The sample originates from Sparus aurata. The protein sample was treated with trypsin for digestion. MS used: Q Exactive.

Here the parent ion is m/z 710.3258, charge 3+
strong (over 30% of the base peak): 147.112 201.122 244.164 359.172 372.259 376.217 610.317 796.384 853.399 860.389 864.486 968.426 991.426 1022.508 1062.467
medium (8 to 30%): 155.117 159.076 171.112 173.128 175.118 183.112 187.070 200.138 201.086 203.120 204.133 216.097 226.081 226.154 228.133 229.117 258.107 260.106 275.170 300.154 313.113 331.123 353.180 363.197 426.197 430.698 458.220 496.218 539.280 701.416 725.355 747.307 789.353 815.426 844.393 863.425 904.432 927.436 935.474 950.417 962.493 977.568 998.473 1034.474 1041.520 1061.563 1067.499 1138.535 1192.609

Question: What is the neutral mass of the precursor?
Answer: A neutral mass of 2127.956 Da follows from (m/z − 1.00728) × 3.

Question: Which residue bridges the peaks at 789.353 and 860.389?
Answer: The residue matching the gap of 71.036 is alanine (A), residue mass 71.037.

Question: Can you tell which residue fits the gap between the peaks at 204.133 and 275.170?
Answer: The interval measures 71.037 and matches alanine (A), residue mass 71.037.

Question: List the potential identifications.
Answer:
#1 IM(ox)RGEADAMAVDGGEAYTAGK, probability 0.99

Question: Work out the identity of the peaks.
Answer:
147.112 y1
159.076 int GE-CO
171.112 int AV
187.070 int GE
201.086 int EA
204.133 y2
258.107 int GEA
275.170 y3
376.217 y4
430.698 b8(2+)
496.218 b9(2+)
539.280 y5
610.317 y6
725.355 b7-CH4SO
789.353 b7
796.384 y8
853.399 y9
860.389 b8
927.436 b9-CH4SO
950.417 y10-H2O
968.426 y10
991.426 b9
998.473 b10-CH4SO
1034.474 a10
1062.467 b10
1067.499 y11
1138.535 y12

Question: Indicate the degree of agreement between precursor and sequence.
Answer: The calculated value is m/z 710.3261, and the resulting error is -0.4 ppm.

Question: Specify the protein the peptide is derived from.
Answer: Serotransferrin (Tf, F2YLA1), residues 383 to 403 (not unique: other genes encoding it, 2).

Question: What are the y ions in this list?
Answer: y1, y2, y3, y4, y5, y6, y8, y9, y10, y11 and y12.

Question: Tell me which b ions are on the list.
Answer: b7, b8, b9 and b10.